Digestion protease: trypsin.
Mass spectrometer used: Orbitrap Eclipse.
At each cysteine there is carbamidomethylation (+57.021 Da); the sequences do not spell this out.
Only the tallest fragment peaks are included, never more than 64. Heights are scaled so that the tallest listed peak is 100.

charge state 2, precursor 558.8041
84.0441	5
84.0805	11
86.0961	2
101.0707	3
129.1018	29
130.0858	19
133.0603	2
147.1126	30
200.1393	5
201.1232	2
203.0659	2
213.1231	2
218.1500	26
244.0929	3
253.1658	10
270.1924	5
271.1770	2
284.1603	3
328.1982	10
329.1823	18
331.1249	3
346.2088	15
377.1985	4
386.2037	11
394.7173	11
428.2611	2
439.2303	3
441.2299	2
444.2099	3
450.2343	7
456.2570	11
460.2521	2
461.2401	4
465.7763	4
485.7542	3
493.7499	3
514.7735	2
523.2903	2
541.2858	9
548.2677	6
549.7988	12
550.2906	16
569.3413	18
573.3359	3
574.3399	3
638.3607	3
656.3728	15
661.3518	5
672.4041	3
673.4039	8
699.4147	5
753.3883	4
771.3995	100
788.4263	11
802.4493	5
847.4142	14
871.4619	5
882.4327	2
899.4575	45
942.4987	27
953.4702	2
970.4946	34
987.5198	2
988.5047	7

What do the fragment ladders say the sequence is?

The precursor at m/z 558.8041, charge 2+, has a neutral mass of 1115.594 Da.

y ladder, read from the C-terminal end, beginning with water plus a proton (19.018):
y1 147.1126: +128.0948 = K
y2 218.1500: +71.0374 = A
y3 346.2088: +128.0588 = Q
y4 461.2401: +115.0313 = D
y5 548.2677: +87.0276 = S
y6 661.3518: +113.0841 = L/I
y? 847.4142: +186.0624 = a gap that may be W, or A + D, or E + G (this step gives no order)
Spacing between the final y ion and MH+: 269.19 = a gap that may be L/I + R (this step gives no order)

b series, read from the N-terminus, starting from a proton (1.007):
b2 270.1924: +269.1851 = a gap that may be L/I + R (this step gives no order)
b? 456.2570: +186.0646 = a gap that may be W, or A + D, or E + G (this step gives no order)
b? 569.3413: +113.0843 = L/I
b? 656.3728: +87.0315 = S
b? 771.3995: +115.0267 = D
b? 899.4575: +128.0580 = Q
b? 970.4946: +71.0371 = A
From the final b ion to the full peptide (MH+, water subtracted): 128.10 = K

What the steps support is [gap 269.1851][gap 186.0646]LSDQAK; they leave the rest open. Any L could be I.

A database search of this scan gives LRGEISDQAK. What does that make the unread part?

LR weighs 269.185, for the gap of 269.1851.
GE weighs 186.064, for the gap of 186.0646.
Calculated mass 1115.593 Da; observed 1115.594 Da.

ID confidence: confident
Ion assignments: 771.3995 is b7; 899.4575 is b8; 970.4946 is b9; 147.1126 is y1; 129.1018 is y1-H2O; 942.4987 is a9; 218.1500 is y2; 130.0858 is y1-NH3; 569.3413 is b5; 329.1823 is y3-NH3; 550.2906 is prec-NH3 2+; 346.2088 is y3; 656.3728 is b6; 847.4142 is y8; 549.7988 is prec-H2O 2+; 386.2037 is b7 2+; 456.2570 is b4; 84.0805 is Imm-K-NH3; 328.1982 is y3-H2O; 253.1658 is b2-NH3; 450.2343 is b8 2+; 548.2677 is y5; 270.1924 is b2; 200.1393 is y2-H2O; 871.4619 is a8; 661.3518 is y6; 84.0441 is Imm-E-H2O; 461.2401 is y4; 377.1985 is b7-H2O 2+; 753.3883 is b7-H2O; 638.3607 is b6-H2O; 101.0707 is Imm-Q; 444.2099 is y4-NH3; 493.7499 is y9-NH3 2+; 439.2303 is b4-NH3; 485.7542 is b9 2+; 244.0929 is int(DQ); 331.1249 is int(SDQ); 882.4327 is b8-NH3; 953.4702 is b9-NH3; 86.0961 is Imm-L/I; 201.1232 is y2-NH3; 203.0659 is int(SD); 441.2299 is b8-H2O 2+; 428.2611 is a4